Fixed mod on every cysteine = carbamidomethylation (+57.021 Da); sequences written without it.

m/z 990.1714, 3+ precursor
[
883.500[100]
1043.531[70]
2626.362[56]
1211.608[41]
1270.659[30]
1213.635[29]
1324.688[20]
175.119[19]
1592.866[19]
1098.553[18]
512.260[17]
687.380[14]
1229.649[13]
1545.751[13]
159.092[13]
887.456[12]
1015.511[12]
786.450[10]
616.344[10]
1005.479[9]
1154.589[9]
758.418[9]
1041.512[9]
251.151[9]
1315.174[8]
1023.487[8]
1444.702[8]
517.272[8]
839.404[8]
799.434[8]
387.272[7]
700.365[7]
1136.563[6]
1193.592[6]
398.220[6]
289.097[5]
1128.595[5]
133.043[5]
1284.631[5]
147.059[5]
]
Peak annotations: no assignments
Hits: unidentified
Neutral mass: 2967.492 Da

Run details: organism=Trypanosoma brucei. The sample: material: cells; time: bloodstream form. The protease here was trypsin. Run on Q Exactive. Fragment peaks have been charge-reduced to 1+ wherever their charge could be determined.